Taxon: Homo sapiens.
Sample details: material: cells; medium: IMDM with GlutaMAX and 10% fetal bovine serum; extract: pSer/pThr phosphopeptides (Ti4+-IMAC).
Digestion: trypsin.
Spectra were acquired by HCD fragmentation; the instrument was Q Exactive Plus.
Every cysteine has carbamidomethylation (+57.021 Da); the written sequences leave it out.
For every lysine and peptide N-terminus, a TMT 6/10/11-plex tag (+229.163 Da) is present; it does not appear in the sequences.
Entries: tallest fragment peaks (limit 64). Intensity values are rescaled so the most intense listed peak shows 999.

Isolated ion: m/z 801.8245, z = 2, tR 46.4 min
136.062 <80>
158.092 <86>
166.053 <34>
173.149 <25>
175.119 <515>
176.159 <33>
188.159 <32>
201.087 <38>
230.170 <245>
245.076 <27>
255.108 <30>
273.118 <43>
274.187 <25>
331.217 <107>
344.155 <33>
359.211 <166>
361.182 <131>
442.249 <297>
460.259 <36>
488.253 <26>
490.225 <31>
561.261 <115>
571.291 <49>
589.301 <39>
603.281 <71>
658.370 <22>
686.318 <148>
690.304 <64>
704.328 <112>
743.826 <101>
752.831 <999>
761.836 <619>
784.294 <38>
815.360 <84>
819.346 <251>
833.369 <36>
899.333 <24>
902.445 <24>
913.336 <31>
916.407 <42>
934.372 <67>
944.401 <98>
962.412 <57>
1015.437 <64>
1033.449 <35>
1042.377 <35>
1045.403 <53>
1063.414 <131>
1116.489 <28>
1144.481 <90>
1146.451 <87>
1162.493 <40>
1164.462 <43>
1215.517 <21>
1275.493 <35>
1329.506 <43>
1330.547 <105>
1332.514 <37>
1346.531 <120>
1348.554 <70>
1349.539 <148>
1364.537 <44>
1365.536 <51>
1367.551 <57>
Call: ET[+79.9663]EDEEAEADR, near certain, 99%
Mods: phosphorylation on T2; Mass error: +3.0 ppm; Backbone bonds with an ion: 9 of 10; Source protein: Apolipoprotein B receptor (APOBR, Q0VD83); Residues: 724-734; Observed mass: 1601.634 Da
Ions assigned: 158.092 [y1-NH3]; 175.119 [y1]; 201.087 [internal-EA]; 230.170 [cleaved tag]; 245.076 [internal-ED]; 273.118 [y2-NH3]; 331.217 [a1]; 344.155 [y3-NH3]; 359.211 [b1]; 361.182 [y3]; 442.249 [b2-H3PO4]; 490.225 [y4]; 561.261 [y5]; 571.291 [b3-H3PO4]; 686.318 [b4-H3PO4]; 690.304 [y6]; 752.831 [precursor-H3PO4(2+)]; 784.294 [b4]; 815.360 [b5-H3PO4]; 819.346 [y7]; 913.336 [b5]; 934.372 [y8]; 944.401 [b6-H3PO4]; 1015.437 [b7-H3PO4]; 1042.377 [b6]; 1045.403 [y9-H2O]; 1063.414 [y9]; 1144.481 [b8-H3PO4]; 1146.451 [y10-H3PO4]; 1215.517 [b9-H3PO4]; 1330.547 [b10-H3PO4]